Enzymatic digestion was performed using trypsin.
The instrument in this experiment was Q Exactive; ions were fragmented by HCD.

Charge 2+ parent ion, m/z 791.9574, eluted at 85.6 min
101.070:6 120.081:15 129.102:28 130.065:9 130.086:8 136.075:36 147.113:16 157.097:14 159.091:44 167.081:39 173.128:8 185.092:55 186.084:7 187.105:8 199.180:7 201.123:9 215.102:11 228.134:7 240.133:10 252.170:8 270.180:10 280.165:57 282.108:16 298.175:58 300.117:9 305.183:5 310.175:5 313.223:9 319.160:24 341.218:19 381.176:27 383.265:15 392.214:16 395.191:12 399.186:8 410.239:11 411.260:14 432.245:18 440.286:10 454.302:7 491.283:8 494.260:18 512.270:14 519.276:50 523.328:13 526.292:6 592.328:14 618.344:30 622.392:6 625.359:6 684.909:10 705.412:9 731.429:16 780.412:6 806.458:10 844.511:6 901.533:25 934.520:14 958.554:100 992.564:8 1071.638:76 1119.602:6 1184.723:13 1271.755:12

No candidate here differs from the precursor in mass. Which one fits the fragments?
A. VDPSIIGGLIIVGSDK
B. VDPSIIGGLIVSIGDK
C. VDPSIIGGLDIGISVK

B.

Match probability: 0.99
Interpreted peaks: y10 (958.55), y11 (1071.64), internal PSI (298.18), internal PSI-H2O (280.17), internal PS (185.09), y5 (519.28), internal PS-H2O (167.08), y6 (618.34), y1-H2O (129.10), b4-H2O (381.18), y9 (901.53), y3 (319.16), internal IIGG (341.22), y4 (432.25), b5-H2O (494.26), y7 (731.43), internal DPS-H2O (282.11), y1 (147.11), internal GLIV (383.27), internal PSII (411.26), b5 (512.27), internal PS-CO (157.10), y12 (1184.72), y13 (1271.76), b2 (215.10), y14^2 (684.91), internal SI (201.12), internal DPS (300.12), y1-NH3 (130.09), a2 (187.11), b4 (399.19), internal SI-CO (173.13), internal IGG (228.13), y8 (844.51), b6 (625.36)